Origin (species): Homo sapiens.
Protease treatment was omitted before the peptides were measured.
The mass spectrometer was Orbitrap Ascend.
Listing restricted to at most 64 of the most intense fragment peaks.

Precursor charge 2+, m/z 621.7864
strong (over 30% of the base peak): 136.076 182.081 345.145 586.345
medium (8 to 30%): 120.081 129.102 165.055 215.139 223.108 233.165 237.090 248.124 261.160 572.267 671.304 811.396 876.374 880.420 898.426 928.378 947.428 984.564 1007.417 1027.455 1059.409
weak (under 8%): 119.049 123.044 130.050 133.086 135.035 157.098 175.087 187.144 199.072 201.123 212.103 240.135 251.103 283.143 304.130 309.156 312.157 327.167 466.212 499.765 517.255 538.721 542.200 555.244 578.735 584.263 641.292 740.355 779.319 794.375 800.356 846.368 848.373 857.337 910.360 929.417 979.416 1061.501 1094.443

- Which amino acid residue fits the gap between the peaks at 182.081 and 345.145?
  The interval measures 163.064 and matches tyrosine (Y), residue mass 163.063.

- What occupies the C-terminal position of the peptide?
  Tyrosine (Y).

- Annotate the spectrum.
  m/z 182.081: y1 +Y
m/z 345.145: y2 +Y
m/z 671.304: y6
m/z 201.123: b2 +LS
m/z 572.267: b5 +EQN
m/z 740.355: b7 +PA
m/z 811.396: b8 +A
m/z 898.426: b9 +S
m/z 1061.501: b10 +Y
m/z 312.157: b3-H2O
m/z 555.244: b5-NH3
m/z 794.375: b8-NH3
m/z 880.420: b9-H2O
m/z 240.135: int(PAA)
m/z 327.167: int(PAAS)
m/z 136.076: immonium Y

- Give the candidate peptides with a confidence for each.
  1) LSEQNPAASYY 99%

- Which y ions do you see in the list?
  y1, y2 and y6.

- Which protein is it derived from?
  F-BAR domain only protein 2 (FCHO2, Q0JRZ9), residues 642 to 652.

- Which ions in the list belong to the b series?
  b2, b5, b7, b8, b9 and b10.

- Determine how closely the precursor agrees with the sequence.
  The error is +1.5 ppm relative to the theoretical m/z of 621.7855.